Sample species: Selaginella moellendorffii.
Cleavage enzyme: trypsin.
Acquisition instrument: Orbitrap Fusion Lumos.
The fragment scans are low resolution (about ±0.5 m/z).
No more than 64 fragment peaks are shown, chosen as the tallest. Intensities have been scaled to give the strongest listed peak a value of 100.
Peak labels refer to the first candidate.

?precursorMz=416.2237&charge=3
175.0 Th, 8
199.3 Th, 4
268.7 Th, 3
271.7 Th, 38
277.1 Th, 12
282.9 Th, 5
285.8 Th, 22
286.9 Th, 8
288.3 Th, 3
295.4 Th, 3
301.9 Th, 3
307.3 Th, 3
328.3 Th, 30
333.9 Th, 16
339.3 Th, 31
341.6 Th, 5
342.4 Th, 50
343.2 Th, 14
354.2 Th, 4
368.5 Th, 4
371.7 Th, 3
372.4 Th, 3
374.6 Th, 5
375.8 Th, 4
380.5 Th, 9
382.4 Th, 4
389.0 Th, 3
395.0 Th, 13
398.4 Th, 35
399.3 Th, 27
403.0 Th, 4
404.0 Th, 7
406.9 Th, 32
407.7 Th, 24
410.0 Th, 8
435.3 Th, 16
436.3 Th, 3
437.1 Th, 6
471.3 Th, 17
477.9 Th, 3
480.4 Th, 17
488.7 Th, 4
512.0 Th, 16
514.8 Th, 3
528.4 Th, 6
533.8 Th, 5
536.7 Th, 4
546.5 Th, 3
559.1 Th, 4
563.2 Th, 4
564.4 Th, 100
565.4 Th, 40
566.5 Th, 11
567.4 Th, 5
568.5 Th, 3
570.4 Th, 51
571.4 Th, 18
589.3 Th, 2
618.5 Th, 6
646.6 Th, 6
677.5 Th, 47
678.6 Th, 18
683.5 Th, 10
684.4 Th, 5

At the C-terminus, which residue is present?
The residue is arginine (R).

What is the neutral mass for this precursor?
1245.649 Da [(m/z − 1.00728) × 3].

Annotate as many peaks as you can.
y2 +IR at 288.3 | y3 +M[Oxidation] at 435.3 | y4 +E at 564.4 | y5 +L at 677.5 | y5++ at 339.3 | b4 at 471.3 | b5 +V at 570.4 | b5++ at 285.8 | b6 +L at 683.5 | b6++ at 342.4 | b7++ +E at 406.9 | b8++ +M[Oxidation] at 480.4 | y3 13C at 436.3 | y4 13C at 565.4 | b5 13C at 571.4 | y5 13C at 678.6 | b6 13C at 684.4

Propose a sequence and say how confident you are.
1) ARDQVLEM[Oxidation]IR | 0.99

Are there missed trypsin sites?
The count is 1, after R2.

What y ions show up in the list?
y2, y3, y4 and y5.

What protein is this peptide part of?
glutathione transferase (SELMODRAFT_125797, D8SVE8), residues 123 to 132; the same sequence is also encoded elsewhere (other genes: 1).

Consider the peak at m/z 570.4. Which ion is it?
Ion: b5. m/z: 570.4. Corresponds to the first 5 residues (ARDQV), charge 1+.